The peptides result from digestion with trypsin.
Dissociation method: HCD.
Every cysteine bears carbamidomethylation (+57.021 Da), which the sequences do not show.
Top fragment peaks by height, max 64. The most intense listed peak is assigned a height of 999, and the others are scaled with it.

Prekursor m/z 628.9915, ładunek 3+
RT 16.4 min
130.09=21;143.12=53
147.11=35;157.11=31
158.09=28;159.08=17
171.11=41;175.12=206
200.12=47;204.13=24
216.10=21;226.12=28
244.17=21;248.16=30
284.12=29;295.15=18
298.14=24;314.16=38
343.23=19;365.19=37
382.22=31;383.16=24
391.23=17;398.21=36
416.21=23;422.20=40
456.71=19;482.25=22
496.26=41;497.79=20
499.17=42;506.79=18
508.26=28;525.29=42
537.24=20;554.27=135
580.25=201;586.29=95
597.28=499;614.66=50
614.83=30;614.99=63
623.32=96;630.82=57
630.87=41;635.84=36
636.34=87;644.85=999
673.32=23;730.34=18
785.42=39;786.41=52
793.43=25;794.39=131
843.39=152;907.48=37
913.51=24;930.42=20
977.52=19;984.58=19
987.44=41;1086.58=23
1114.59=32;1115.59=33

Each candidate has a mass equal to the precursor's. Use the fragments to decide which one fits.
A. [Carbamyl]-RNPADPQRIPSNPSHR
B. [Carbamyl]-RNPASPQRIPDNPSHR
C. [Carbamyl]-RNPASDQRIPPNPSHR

Answer: A ([Carbamyl]-RNPADPQRIPSNPSHR).

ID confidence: high, 99%
Matched peaks:
mz,ion
644.85,y11^2
597.28,b5
175.12,y1
580.25,b5-NH3
794.39,y7
623.32,parent-NH3^3
636.34,y11-NH3^2
786.41,y14^2
200.12,b1
496.26,y4
314.16,b2
907.48,y8
635.84,y11-H2O^2
382.22,int. PQR
157.11,y1-H2O
284.12,int. PAD
226.12,int. PQ
158.09,y1-NH3
482.25,b4
295.15,y2-NH3